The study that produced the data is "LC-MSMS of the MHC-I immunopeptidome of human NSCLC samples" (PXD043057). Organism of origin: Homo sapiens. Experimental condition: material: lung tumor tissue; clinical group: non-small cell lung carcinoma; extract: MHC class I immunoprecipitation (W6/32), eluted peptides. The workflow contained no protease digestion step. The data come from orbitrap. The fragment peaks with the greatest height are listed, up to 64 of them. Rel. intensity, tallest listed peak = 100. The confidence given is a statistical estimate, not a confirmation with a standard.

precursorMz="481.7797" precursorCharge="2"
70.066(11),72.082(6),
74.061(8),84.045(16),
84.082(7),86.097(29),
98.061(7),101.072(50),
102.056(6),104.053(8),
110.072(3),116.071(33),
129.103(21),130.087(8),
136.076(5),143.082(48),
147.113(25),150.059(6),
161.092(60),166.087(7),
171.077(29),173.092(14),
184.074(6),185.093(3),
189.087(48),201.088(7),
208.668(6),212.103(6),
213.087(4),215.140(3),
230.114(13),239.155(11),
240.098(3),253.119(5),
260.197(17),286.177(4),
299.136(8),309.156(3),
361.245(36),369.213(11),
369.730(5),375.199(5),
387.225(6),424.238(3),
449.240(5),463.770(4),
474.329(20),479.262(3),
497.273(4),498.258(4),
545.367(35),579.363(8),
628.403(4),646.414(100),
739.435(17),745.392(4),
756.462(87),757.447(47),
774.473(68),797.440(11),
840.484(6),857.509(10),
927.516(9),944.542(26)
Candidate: STQTALTLK (secure)
Intensity explained: 71%
Cleavages seen: 7 of 8
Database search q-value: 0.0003
Taxon: Homo sapiens
Measured neutral mass: 961.545 Da
Interpreted peaks: y1+ at 147.113; y2+ at 260.197; y3+ at 361.245; y4+ at 474.329; y5+ at 545.367; y6+ at 646.414; y7+ at 774.473; b2+ at 189.087; y1-H2O+ at 129.103; y1-NH3+ at 130.087; y6-H2O+ at 628.403; y7-H2O+ at 756.462; y7-NH3+ at 757.447; y8-H2O+ at 857.509; b2-H2O+ at 171.077; b3-H2O+ at 299.136; a2+ at 161.092; internal-TA at 173.092; internal-TQ-H2O at 212.103; internal-LT at 215.140; internal-TQ at 230.114; internal-TAL at 286.177; internal-TALT at 387.225; immonium T at 74.061; immonium Q-NH3 at 84.045; immonium K-NH3 at 84.082; immonium L/I at 86.097; immonium Q at 101.072